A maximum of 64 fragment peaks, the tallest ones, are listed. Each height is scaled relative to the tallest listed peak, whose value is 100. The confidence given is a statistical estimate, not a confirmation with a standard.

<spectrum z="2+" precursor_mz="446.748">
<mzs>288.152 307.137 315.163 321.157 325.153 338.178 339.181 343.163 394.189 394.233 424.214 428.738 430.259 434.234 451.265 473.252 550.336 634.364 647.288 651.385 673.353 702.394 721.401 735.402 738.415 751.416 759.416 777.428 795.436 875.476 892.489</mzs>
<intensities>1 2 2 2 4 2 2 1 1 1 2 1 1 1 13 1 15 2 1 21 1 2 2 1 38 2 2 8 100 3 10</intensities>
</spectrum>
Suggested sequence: PGSTVLYR (confidence 0.99)
Elemental formula: C40H65N11O12
Intensity explained: 90%
Neutral mass: 891.481 Da
Termini: one end was not made by the enzyme
Residues the ladder does not order: Y7-R8
Peaks accounted for: y2-NH3 (321.157), b4-H2O (325.153), y2 (338.178), b4 (343.163), b5-H2O (424.214), y3-NH3 (434.234), y3 (451.265), y4 (550.336), y5-NH3 (634.364), y5 (651.385), y6-NH3 (721.401), y6 (738.415), y7-H2O (777.428), y7 (795.436), prec (892.489)

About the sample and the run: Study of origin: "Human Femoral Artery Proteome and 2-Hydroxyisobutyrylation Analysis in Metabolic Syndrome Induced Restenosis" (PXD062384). The sample derives from Homo sapiens. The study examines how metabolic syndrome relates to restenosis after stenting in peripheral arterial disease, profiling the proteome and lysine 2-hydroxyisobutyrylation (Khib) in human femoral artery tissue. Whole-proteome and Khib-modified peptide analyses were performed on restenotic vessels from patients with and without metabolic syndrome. Digested with trypsin. Recorded on timsTOF Pro. Fragments with a clear isotope pattern were recalculated as singly charged ions.